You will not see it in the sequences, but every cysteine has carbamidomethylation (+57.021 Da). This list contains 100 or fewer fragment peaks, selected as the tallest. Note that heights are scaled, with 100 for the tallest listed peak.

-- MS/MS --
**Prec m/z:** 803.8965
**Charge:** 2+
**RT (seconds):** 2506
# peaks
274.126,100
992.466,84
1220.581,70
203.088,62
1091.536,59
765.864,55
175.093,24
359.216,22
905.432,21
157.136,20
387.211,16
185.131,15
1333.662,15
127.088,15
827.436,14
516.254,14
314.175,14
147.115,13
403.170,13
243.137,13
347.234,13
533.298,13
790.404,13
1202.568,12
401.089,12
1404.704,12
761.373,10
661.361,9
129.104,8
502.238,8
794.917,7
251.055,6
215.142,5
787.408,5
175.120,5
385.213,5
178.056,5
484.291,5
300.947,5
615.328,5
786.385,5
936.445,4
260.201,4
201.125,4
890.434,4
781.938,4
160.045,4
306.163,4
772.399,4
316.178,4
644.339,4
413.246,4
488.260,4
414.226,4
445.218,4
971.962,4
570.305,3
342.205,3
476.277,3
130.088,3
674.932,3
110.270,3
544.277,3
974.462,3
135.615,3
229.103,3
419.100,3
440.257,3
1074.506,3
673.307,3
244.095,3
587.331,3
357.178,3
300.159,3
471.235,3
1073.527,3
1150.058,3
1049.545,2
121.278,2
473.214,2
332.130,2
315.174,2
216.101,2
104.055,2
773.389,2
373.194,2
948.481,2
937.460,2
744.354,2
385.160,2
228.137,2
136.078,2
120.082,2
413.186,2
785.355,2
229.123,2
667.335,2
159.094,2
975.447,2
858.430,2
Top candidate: AMAIEVSDEQGESLK
Certainty: 99%
Formula: C66H111N17O27S; Calculated mass: 1605.7556 Da; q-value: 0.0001; Order taken from the database: A1-M2
Explained peaks:
y1 +K	147.115
y2 +L	260.201
y3 +S	347.234
y4 +E	476.277
y5 +G	533.298
y6 +Q	661.361
y7 +E	790.404
y8 +D	905.432
y9 +S	992.466
y10 +V	1091.536
y11 +E	1220.581
y12 +I	1333.662
y12^2+	667.335
y13 +A	1404.704
b2 +AM	203.088
b3 +A	274.126
b4 +I	387.211
b5 +E	516.254
b6 +V	615.328
y1-18	129.104
y1-17	130.088
y6-17	644.339
y7-18	772.399
y9-18	974.462
y9-17	975.447
y10-18	1073.527
y10-17	1074.506
y11-18	1202.568
a2	175.093
a4	359.216
a5	488.260
a6	587.331
int AI-28	157.136
int AI	185.131
int SL	201.125
int IE-28	215.142
int EV	229.123
int IE	243.137
int AIE	314.175
int IEV	342.205
int AIEV	413.246
int MAIE	445.218
imm(M)	104.055

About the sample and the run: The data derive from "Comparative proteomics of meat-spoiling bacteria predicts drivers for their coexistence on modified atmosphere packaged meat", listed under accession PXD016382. Sample conditions: material: bacterial cells; medium: meat simulation medium; time: exponential growth phase. The protein sample was treated with trypsin for digestion. The instrument was Q Exactive HF-X, and the fragmentation method was HCD.